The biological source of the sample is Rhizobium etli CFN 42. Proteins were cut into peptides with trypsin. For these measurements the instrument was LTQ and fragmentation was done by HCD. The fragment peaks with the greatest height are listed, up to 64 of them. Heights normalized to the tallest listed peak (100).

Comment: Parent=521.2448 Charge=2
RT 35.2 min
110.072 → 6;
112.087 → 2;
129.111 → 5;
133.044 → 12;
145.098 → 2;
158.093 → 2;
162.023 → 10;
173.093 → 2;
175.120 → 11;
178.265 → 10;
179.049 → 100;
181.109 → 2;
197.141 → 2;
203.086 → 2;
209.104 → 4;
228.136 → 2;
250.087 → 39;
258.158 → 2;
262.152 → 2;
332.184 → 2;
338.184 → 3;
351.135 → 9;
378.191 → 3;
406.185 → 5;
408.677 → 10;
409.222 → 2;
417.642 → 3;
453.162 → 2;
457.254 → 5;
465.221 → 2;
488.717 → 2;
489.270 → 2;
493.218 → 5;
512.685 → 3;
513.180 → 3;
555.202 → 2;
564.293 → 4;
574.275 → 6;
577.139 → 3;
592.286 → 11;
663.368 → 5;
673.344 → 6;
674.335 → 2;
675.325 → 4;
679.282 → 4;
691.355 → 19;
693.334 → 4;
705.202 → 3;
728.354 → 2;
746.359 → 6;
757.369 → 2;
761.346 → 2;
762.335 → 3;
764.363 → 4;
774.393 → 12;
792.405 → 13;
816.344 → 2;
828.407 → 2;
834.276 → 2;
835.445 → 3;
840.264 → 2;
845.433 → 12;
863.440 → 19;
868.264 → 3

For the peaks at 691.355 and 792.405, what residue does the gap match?
The gap comes to 101.050. The residue that fits is threonine (T), residue mass 101.048.

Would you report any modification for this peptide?
Yes, record carbamidomethylation on C10.

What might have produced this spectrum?
- GPNHSVVTAC[+57.0215] (99%)

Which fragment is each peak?
179.049 (y1) | 250.087 (y2) | 863.440 (b9) | 691.355 (b7) | 792.405 (b8) | 774.393 (b8-H2O) | 133.044 (C(cam) immonium) | 845.433 (b9-H2O) | 592.286 (b6) | 351.135 (y3) | 673.344 (b7-H2O) | 574.275 (b6-H2O) | 110.072 (H immonium) | 493.218 (b5) | 406.185 (b4) | 564.293 (a6) | 835.445 (a9) | 378.191 (a4) | 173.093 (int TA) | 674.335 (b7-NH3) | 465.221 (a5) | 145.098 (int TA-CO)

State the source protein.
3-oxoacyl-[acyl-carrier-protein] synthase 2 (fabF1, Q2KA88), residues 161 to 170.

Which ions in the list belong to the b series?
b4, b5, b6, b7, b8 and b9.

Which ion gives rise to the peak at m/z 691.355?
m/z 691.355: b7, the first 7 residues (GPNHSVV), charge 1+.